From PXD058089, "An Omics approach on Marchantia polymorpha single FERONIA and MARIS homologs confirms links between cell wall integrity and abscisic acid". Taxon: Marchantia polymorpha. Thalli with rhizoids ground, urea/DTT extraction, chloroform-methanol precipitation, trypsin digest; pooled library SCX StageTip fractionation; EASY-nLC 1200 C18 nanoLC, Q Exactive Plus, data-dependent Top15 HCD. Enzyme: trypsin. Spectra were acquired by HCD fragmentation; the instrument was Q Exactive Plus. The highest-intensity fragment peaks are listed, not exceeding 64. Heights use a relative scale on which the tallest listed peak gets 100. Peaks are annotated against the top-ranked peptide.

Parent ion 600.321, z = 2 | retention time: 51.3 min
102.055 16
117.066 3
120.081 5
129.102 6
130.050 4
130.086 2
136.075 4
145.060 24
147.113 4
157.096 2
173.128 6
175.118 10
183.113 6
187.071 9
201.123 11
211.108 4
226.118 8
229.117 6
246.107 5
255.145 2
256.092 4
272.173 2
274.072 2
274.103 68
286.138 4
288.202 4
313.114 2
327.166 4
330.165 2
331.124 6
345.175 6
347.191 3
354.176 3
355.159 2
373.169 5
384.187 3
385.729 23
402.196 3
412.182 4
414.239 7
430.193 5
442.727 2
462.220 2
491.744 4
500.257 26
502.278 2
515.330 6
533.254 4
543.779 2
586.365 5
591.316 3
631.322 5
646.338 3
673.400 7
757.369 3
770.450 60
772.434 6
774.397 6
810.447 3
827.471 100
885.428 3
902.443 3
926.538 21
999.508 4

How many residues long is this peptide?
12 residues in total.

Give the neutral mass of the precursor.
It comes to 1198.627 Da, via (m/z − 1.00728) × 2.

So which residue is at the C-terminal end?
R, arginine.

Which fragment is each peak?
175.118 [y1]; 288.202 [y2]; 515.330 [y4]; 586.365 [y5]; 673.400 [y6]; 770.450 [y7]; 385.729 [y7++]; 827.471 [y8]; 414.239 [y8++]; 926.538 [y9]; 145.060 [b2]; 274.103 [b3]; 373.169 [b4]; 430.193 [b5]; 810.447 [y8-NH3]; 256.092 [b3-H2O]; 355.159 [b4-H2O]; 412.182 [b5-H2O]; 117.066 [a2]; 246.107 [a3]; 345.175 [a4]; 402.196 [a5]; 591.316 [precursor-H2O++]; 129.102 [internal-VG-CO]; 157.096 [internal-VG]; 187.071 [internal-GE]; 211.108 [internal-EV-H2O]; 229.117 [internal-EV]; 286.138 [internal-GEV]; 102.055 [Imm-E]

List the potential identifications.
SGEVGPSANLIR (0.99)
Probably mixed in: ISPQQIADAEK/2 at m/z 600.32, with 147.113 [y1]; 201.123 [b2]; 347.191 [y3]; 462.220 [y4]; 533.254 [y5]; 646.338 [y6]; 774.397 [y7]; 999.508 [y9]